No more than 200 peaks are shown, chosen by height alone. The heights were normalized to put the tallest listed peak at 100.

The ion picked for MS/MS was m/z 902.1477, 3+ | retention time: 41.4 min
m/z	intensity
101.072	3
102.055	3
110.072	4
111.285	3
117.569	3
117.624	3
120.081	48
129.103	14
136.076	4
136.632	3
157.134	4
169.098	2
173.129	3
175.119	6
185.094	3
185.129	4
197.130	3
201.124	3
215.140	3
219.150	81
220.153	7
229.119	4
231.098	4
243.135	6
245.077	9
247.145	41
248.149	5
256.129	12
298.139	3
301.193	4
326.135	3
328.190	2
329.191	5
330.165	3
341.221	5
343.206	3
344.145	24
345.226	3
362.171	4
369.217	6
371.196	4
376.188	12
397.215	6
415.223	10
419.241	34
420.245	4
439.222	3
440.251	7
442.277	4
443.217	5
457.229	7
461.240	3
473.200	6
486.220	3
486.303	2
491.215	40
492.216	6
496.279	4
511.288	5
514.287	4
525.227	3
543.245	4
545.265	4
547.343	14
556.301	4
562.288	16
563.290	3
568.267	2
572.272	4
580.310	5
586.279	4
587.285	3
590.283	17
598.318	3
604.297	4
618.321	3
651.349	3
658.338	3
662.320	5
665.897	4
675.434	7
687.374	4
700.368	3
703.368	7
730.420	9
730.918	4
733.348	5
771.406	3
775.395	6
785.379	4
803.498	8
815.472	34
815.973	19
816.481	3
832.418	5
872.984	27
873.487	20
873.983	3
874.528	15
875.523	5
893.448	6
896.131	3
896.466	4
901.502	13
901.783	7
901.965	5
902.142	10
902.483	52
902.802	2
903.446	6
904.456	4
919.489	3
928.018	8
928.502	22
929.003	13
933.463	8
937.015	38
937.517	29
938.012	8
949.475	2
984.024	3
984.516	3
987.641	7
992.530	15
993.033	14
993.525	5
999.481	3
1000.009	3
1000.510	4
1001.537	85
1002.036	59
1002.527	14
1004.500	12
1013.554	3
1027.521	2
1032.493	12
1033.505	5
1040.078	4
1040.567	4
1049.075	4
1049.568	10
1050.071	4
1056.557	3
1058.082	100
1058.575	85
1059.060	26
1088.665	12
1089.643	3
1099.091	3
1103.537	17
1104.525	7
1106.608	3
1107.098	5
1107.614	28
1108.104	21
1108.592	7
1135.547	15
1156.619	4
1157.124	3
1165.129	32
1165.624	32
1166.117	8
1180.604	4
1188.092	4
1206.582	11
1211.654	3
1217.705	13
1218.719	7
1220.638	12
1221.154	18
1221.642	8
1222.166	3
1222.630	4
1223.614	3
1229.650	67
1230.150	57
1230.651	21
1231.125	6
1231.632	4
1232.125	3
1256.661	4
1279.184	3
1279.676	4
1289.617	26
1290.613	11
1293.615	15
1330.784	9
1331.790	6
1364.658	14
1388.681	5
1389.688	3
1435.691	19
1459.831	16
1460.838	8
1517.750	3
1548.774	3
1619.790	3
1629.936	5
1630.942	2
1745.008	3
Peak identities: imm Q at 101.07; imm E at 102.06; imm F at 120.08; int LA-CO at 157.13; y1 at 175.12; int LA at 185.13; int TL-H2O at 197.13; int VE-CO at 201.12; int TL at 215.14; a2 at 219.15; a2 M+1 at 220.15; int VE at 229.12; int ET at 231.10; int LE at 243.14; int ED at 245.08; b2 at 247.15; b2 M+1 at 248.15; int VED-H2O at 326.14; int DVL at 328.19; int VED at 344.15; int LEQ at 371.20; b3 at 376.19; int ETLA at 415.22; y3 at 419.24; y3 M+1 at 420.25; int VEDV at 443.22; int EDVL at 457.23; b4-H2O at 473.20; int LEQD at 486.22; b4 at 491.22; b4 M+1 at 492.22; a5 at 562.29; a5 M+1 at 563.29; b5-H2O at 572.27; b5 at 590.28; y11(2+) at 665.90; y5 at 675.43; b6 at 703.37; y12(2+) at 730.42; y12(2+) M+1 at 730.92; y6 at 803.50; y14(2+) at 815.47; y14(2+) M+1 at 815.97; y14(2+) M+2 at 816.48; b7 at 832.42; y15(2+) at 872.98; y15(2+) M+1 at 873.49; y15(2+) M+2 at 873.98; y7 at 874.53; p(3+) at 902.14; y16-H2O(2+) at 928.02; y16-NH3(2+) at 928.50; y16-NH3(2+) M+1 at 929.00; y16(2+) at 937.02; y16(2+) M+1 at 937.52; y16(2+) M+2 at 938.01; y17-H2O(2+) at 992.53; y17-H2O(2+) M+1 at 993.03; y17(2+) at 1001.54; y17(2+) M+1 at 1002.04; y18-H2O(2+) at 1049.08; y18-NH3(2+) at 1049.57; y18-NH3(2+) M+1 at 1050.07; y18(2+) at 1058.08; y18(2+) M+1 at 1058.58; y9 at 1088.67; y19-NH3(2+) at 1099.09; y19(2+) at 1107.61; y20-NH3(2+) at 1156.62; y20-NH3(2+) M+1 at 1157.12; y20(2+) at 1165.13; y20(2+) M+1 at 1165.62; y20(2+) M+2 at 1166.12; y10 at 1217.71; y10 M+1 at 1218.72; y21-H2O(2+) at 1220.64; y21(2+) at 1229.65; y21(2+) M+1 at 1230.15; y21(2+) M+2 at 1230.65; b22-H2O(2+) at 1256.66; y22(2+) at 1279.18; y22(2+) M+1 at 1279.68; y11 at 1330.78; y11 M+1 at 1331.79; y12 at 1459.83; y12 M+1 at 1460.84; y14 at 1629.94; y14 M+1 at 1630.94
Matches:
  FVEDVLEQDGIELETLAQKKPFR - 99%
Mods: none | Calculated monoisotopic mass: 2703.4119 Da | Share of listed intensity explained: 68% | Backbone bonds with an ion: 18 of 22 | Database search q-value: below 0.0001 | From protein: ATP/GTP-binding site motif A (P-loop) (MMP0755, Q6LZ74) | Stretches of unproven order: G10-I11, T15-L16, P21-F22
Another precursor seems to contribute: SPAIAASAMATVDELSGGR (2+), giving b2 at 185.09; b3 at 256.13; b4 at 369.22; b5 at 440.25; b6 at 511.29; b7 at 598.32; y6 at 618.32; y7 at 733.35; y9 at 933.46; y10 at 1004.50; y11 at 1135.55; y12 at 1206.58; y13 at 1293.62; y14 at 1364.66; y15 at 1435.69; y16 at 1548.77

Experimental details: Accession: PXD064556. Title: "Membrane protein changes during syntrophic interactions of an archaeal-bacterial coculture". The study covers Nitratidesulfovibrio vulgaris str. Hildenborough and Methanococcus maripaludis S2. Conditions of this sample: treatment: monoculture; material: whole cells; medium: CCMA medium, anaerobic, 37 °C; time: stationary phase. The peptides result from digestion with trypsin. MS/MS on Orbitrap Exploris 480, fragmentation by HCD.